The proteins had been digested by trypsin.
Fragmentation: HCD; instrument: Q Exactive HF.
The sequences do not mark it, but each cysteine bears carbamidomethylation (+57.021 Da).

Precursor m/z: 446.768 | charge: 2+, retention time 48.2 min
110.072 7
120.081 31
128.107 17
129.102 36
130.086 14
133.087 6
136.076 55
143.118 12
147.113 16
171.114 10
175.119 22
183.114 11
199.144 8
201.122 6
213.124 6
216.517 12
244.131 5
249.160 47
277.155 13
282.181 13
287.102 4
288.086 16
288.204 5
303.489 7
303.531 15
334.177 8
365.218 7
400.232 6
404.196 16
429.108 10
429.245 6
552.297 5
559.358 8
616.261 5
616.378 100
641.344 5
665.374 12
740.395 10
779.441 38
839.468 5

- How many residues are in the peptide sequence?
  Peptide length = 8 residues.

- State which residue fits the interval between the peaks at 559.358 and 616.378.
  The separation is 57.020, consistent with glycine (G) at residue mass 57.021.

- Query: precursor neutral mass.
  891.521 Da, obtained as 2 × (m/z − 1.00728).

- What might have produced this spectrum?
  IYGLASLR
Certainty: confident, 98%

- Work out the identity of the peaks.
  immonium Y at 136.076, internal GL-CO at 143.118, internal GL at 171.114, y1 at 175.119, internal SL-H2O at 183.114, internal SL at 201.122, a2 at 249.160, b2 at 277.155, y2 at 288.204, b3 at 334.177, y5 at 559.358, y6 at 616.378, y7 at 779.441

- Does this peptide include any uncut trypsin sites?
  No missed sites.

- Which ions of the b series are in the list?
  b2 and b3.

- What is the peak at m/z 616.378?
  m/z 616.378 is labelled y6, which refers to the last 6 residues (GLASLR), charge 1+.